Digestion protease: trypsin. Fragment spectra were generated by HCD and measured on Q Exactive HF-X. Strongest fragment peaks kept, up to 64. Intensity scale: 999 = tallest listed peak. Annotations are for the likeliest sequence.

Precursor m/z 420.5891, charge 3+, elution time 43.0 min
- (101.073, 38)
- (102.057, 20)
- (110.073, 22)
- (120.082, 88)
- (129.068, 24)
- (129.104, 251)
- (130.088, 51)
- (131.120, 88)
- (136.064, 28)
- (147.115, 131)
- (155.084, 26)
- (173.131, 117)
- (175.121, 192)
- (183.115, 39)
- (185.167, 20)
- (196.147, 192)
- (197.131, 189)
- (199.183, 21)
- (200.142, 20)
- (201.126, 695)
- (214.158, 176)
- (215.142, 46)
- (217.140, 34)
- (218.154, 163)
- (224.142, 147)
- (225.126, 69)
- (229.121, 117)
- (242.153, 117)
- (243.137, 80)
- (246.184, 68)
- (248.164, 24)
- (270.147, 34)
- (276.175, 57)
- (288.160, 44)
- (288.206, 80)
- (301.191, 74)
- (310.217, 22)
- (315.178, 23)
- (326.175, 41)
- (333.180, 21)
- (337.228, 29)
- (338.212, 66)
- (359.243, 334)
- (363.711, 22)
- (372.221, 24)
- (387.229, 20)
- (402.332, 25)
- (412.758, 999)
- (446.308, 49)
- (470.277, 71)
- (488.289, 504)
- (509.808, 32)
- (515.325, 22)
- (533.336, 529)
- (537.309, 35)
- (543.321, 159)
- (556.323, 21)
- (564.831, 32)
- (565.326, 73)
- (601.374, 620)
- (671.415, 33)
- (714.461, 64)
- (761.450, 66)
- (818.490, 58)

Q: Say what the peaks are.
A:
147.115: y1 +K
218.154: y2 +A
333.180: y3 +D
543.321: y5 +PL
671.415: y6 +K
818.490: y7 +F
509.808: y9++ +TV
242.153: b2 +LQ
129.104: y1-H2O
130.088: y1-NH3
200.142: y2-H2O
201.126: y2-NH3
564.831: y10-H2O++
565.326: y10-NH3++
224.142: b2-H2O
225.126: b2-NH3
326.175: b3-NH3
214.158: a2
101.073: Imm-Q
120.082: Imm-F

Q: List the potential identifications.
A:
  LQTVFKPLDAK | 98%

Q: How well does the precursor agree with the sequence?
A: Since the calculated m/z is 420.5835, the error works out to +13.4 ppm.

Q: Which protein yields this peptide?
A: Prephenate dehydrogenase/arogenate dehydrogenase family protein (KII88_07770, A0AB35G0V2, Leuconostoc gelidum), residues 156 to 166.